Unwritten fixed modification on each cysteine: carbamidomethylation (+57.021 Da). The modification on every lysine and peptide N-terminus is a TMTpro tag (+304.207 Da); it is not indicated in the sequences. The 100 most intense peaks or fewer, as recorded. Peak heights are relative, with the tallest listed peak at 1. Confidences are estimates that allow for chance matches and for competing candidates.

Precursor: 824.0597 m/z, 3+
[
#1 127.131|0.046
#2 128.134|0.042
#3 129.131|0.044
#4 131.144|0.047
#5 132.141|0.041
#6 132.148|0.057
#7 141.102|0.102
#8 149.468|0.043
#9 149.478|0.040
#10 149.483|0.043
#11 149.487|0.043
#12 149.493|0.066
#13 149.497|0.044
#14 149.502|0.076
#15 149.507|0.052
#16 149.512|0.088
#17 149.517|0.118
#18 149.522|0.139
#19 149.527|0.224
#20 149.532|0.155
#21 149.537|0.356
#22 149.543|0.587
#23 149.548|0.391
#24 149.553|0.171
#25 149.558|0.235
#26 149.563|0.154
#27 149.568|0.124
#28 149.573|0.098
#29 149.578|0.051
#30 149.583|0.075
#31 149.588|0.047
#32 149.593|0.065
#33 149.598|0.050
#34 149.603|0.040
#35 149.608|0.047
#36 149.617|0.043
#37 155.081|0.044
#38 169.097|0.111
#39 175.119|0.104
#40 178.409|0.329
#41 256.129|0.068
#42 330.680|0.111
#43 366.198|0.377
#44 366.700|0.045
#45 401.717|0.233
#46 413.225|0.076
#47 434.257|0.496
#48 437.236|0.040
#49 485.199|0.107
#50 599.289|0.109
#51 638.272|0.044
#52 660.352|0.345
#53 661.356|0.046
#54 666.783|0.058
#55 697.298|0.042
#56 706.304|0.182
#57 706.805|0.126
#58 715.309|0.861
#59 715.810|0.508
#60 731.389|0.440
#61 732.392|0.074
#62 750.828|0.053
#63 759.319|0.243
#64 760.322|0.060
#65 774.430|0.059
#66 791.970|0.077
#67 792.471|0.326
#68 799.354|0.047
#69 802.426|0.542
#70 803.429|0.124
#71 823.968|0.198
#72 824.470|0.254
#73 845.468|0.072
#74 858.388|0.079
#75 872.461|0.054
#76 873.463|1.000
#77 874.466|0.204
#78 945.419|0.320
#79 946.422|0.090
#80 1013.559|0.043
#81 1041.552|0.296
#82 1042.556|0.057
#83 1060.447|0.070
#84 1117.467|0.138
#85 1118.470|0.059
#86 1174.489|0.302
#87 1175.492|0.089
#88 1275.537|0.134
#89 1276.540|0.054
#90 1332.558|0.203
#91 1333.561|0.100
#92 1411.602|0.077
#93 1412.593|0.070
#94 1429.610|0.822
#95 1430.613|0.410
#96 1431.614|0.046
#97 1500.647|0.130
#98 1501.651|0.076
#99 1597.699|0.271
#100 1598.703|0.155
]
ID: EPEAAAPAPGTGGDSVCGETHR
Est. probability: 99%
Lower-ranked matches: none in contention
Modified residues: only the fixed ones
Elemental formula: C95[13C]7H161N29[15N]2O38S
Calculated mass: 2469.1515 Da
Matched intensity: 65%
Bonds covered: 18 of 21
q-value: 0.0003
Species: Homo sapiens
Precursor neutral mass: 2469.157 Da
Stretches of unproven order: P2-E3, G18-E19, T20-H21
Assignments: 873.463 (b_6), 715.309 (y_14(2+)), 1429.610 (y_14), 802.426 (b_5), 715.810 (y_14(2+)+i), 434.257 (b_1), 731.389 (b_4), 1430.613 (y_14+i), 660.352 (b_3), 945.419 (y_8), 1174.489 (y_11), 1041.552 (b_8), 1597.699 (y_16), 759.319 (y_6), 874.466 (b_6+i), 1332.558 (y_13), 706.304 (y_14-18(2+)), 1598.703 (y_16+i), 1117.467 (y_10), 1275.537 (y_12), 1500.647 (y_15), 706.805 (y_14-18(2+)+i), 803.429 (b_5+i), 169.097 (int(AP)), 599.289 (y_5), 485.199 (int(PGTGGD)), 175.119 (y_1), 141.102 (int(AP-28)), 1333.561 (y_13+i), 946.422 (y_8+i), 1175.492 (y_11+i), 858.388 (y_7), 1411.602 (y_14-18), 413.225 (y_3), 1501.651 (y_15+i), 732.392 (b_4+i), 845.468 (a_6), 1060.447 (y_9), 256.129 (int(PGT)), 760.322 (y_6+i), 774.430 (a_5), 1118.470 (y_10+i), 666.783 (y_13(2+)), 1042.556 (b_8+i), 132.148 (tag reporter), 1276.540 (y_12+i), 750.828 (y_15(2+)), 131.144 (tag reporter), 799.354 (y_16(2+)), 127.131 (tag reporter), 661.356 (b_3+i), 1431.614 (y_14+2i), 155.081 (int(PG)), 129.131 (tag reporter), 638.272 (y_12(2+)), 1013.559 (a_8), 128.134 (tag reporter), 132.141 (tag reporter)

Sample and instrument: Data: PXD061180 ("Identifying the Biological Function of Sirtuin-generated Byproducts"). organism=Homo sapiens. The sample: strain: HCT116; material: cell lysate; extract: soluble fraction after 48-58 °C heat gradient; multiplexed treatments: water control, O-acetyl-ADP-ribose, ADP-ribose, nicotinamide, NAD, AMP (1 mM each). Proteolysis: trypsin. Instrument = Orbitrap Fusion Lumos; fragmentation = HCD.